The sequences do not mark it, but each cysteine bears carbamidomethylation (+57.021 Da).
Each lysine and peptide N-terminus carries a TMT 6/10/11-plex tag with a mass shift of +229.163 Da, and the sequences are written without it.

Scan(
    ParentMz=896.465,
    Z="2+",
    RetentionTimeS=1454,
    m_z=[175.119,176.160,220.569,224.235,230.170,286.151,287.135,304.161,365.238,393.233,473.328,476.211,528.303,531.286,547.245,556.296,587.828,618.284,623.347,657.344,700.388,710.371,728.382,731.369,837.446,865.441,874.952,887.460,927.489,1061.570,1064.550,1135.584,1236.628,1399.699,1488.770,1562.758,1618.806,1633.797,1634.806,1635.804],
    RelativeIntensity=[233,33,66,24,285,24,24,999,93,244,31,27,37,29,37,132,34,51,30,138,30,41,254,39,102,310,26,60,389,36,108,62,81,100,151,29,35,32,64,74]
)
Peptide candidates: {"YYTAHPVLAAGDER": "near certain"}
Modifications: only the fixed ones; Elemental formula: C78[13C]4H123N20[15N]O24; Calculated monoisotopic mass: 1790.9154 Da; Matched intensity: 91%; Order not fixed by the main ion series: P6-V7, G11-D12
Peak identities: 175.119 = y1, 230.170 = cleaved tag, 286.151 = y2-H2O, 287.135 = y2-NH3, 304.161 = y2, 365.238 = a1, 393.233 = b1, 476.211 = y4, 528.303 = a2, 531.286 = b7++, 547.245 = y5, 556.296 = b2, 587.828 = b8++, 618.284 = y6, 623.347 = b9++, 657.344 = b3, 700.388 = a4, 710.371 = b4-H2O, 728.382 = b4, 731.369 = y7, 837.446 = a5, 865.441 = b5, 887.460 = parent-H2O++, 927.489 = y9, 1061.570 = b7, 1064.550 = y10, 1135.584 = y11, 1236.628 = y12, 1399.699 = y13, 1488.770 = b12

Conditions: Origin (species): Oceanidesulfovibrio marinus. Conditions of this sample: run type: fraction series; strain: CS1; material: cells. Digested with trypsin. These are HCD spectra acquired on Q Exactive Plus.